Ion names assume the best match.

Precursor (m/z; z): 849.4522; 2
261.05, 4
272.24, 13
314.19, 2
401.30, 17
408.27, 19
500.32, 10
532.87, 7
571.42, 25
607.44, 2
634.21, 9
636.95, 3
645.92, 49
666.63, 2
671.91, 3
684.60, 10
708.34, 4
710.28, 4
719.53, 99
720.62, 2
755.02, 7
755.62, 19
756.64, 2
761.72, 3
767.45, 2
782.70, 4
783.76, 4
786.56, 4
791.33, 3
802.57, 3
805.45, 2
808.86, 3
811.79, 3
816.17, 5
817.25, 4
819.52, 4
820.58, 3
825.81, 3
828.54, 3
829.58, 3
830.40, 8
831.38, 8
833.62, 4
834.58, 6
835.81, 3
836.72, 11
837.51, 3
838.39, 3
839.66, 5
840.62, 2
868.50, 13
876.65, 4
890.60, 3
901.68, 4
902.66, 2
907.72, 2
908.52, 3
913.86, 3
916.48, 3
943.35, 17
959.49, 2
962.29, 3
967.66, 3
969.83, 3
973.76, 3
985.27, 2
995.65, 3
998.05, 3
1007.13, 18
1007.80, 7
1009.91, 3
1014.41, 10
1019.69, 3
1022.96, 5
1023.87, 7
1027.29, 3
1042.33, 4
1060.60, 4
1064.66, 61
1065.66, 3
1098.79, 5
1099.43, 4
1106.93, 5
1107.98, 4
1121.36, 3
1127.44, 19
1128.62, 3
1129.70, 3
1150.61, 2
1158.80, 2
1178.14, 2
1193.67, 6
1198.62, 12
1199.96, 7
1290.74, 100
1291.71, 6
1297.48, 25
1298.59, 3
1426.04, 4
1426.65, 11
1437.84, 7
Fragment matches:
ion	m/z
y2 +PR	272.24
y3 +E	401.30
y4 +V	500.32
y5 +A	571.42
y6 +L	684.60
y7 +A	755.62
y8 +I	868.50
y9 +V	967.66
y10 +P	1064.66
y11 +E	1193.67
y12 +P	1290.74
y12^2+	645.92
y13 +F	1437.84
y13^2+	719.53
b2 +ME	261.05
b3 +F	408.27
b5 +PE	634.21
b7 +PV	830.40
b8 +I	943.35
b9 +A	1014.41
b10 +L	1127.44
b11 +A	1198.62
b12 +V	1297.48
b13 +E	1426.65
y7 isotope	756.64
y10 isotope	1065.66
b10 isotope	1128.62
y12 isotope	1291.71
b12 isotope	1298.59
Possible identities:
1) MEFPEPVIALAVEPR (prob. 0.99)
Modified residues: none
Formula: C78H124N18O22S
Intensity explained: 68%
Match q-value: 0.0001
Precursor neutral mass: 1696.890 Da

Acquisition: The study covers Bathymodiolus thermophilus and Bathymodiolus azoricus. Recorded for this sample: material: gill tissue. enzyme=trypsin. The fragment scans are low resolution (about ±0.5 m/z).